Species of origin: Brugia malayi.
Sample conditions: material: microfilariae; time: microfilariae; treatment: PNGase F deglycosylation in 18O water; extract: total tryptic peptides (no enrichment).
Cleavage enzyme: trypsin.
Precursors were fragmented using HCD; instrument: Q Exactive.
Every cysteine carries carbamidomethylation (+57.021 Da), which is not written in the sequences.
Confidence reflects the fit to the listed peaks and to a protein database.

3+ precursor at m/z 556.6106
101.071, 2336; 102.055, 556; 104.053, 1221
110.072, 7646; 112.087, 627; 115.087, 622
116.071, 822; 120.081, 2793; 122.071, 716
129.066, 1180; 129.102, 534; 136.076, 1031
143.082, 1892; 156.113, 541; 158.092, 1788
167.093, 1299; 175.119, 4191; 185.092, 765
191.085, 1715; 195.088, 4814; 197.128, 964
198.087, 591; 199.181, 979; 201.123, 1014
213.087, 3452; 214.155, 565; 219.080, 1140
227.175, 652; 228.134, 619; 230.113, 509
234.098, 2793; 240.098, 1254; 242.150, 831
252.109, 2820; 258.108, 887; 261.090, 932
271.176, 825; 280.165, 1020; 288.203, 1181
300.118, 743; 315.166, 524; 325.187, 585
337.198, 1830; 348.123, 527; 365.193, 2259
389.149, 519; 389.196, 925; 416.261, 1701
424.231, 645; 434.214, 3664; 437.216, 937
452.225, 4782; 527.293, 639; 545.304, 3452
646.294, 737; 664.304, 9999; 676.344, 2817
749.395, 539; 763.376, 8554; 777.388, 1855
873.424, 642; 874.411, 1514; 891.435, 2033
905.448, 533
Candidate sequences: {"HGGLSPDLQSMEQIR": "firm, 99%"}
Calculated monoisotopic mass: 1666.8097 Da; Error: +0.2 ppm; Intensity explained: 87%; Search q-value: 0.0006; Protein match: Serine/threonine-protein phosphatase (bma-gsp-2, A0A1U7F477); Position in protein: 174-188; Species: Brugia malayi; Termini: one end was not made by the enzyme
Peak identities: 101.071 (imm. Q); 102.055 (imm. E); 104.053 (imm. M); 110.072 (imm. H); 112.087 (imm. R-NH3); 158.092 (y1-NH3); 167.093 (a2); 175.119 (y1); 185.092 (SP internal); 191.085 (SM-CO internal); 195.088 (b2); 201.123 (LS internal); 213.087 (PD internal); 214.155 (LQ-CO internal); 219.080 (SM internal); 228.134 (GGL internal); 230.113 (EQ-CO internal); 234.098 (b3-H2O); 240.098 (EQ-H2O internal); 242.150 (LQ internal); 252.109 (b3); 258.108 (EQ internal); 261.090 (ME internal); 271.176 (y2-NH3); 288.203 (y2); 300.118 (SPD internal); 315.166 (GGLS internal); 337.198 (a4); 348.123 (SME internal); 365.193 (b4); 389.149 (MEQ internal); 389.196 (b8++); 416.261 (y3); 424.231 (a5); 434.214 (b5-H2O); 437.216 (y7-H2O++); 452.225 (b5); 527.293 (y4-H2O); 545.304 (y4); 646.294 (b7-H2O); 664.304 (b7); 676.344 (y5); 749.395 (a8); 763.376 (y6); 777.388 (b8); 873.424 (y7-H2O); 874.411 (y7-NH3); 891.435 (y7); 905.448 (b9)